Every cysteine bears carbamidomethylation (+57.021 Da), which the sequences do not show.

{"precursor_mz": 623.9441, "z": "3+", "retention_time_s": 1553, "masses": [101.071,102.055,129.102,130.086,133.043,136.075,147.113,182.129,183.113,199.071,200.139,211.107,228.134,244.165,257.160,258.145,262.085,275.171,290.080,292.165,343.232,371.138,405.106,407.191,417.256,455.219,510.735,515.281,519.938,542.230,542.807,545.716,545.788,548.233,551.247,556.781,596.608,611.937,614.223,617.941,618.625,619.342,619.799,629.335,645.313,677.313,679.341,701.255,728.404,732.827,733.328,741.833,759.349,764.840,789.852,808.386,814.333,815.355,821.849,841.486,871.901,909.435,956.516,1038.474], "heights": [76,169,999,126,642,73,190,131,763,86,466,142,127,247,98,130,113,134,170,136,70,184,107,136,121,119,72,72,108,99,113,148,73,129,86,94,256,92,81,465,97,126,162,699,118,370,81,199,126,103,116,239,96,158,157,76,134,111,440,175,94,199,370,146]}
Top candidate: QVCEDSLETEKM(ox)EQK, near certain
Modified residues: oxidation on M12 | Molecular formula: C74H124N20O32S2 | Monoisotopic mass: 1868.8132 Da | Error: -1.5 ppm | Explained intensity: 58% | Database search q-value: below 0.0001 | Protein match: Target of EGR1 protein 1 (Toe1, Q9D2E2)
Peak assignments:
ion	m/z
a1	101.071
Imm-E	102.055
y1-H2O	129.102
y1-NH3	130.086
Imm-C(cam)	133.043
y1	147.113
a2	200.139
b2-NH3	211.107
b2	228.134
y2-H2O	257.160
y2-NH3	258.145
y2	275.171
b3-NH3	371.138
internal-CED	405.106
y7++	455.219
y8-H2O++	510.735
y13+++	548.233
y4	551.247
b5-H2O	614.223
precursor-H2O+++	617.941
y10++	619.799
y11-CH4SO++	645.313
y11++	677.313
y5	679.341
b6-H2O	701.255
y12-H2O++	732.827
y12-H2O++ 13C	733.328
y12++	741.833
y13-CH4SO++	789.852
y6	808.386
b7-H2O	814.333
y13++	821.849
y7	909.435
y8	1038.474

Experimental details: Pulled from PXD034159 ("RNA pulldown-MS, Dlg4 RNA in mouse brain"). Origin (species): Mus musculus. Experimental condition: material: brain lysate; extract: RNA pulldown eluate (biotin elution). Proteolytic enzyme: trypsin. Instrument | Q Exactive HF.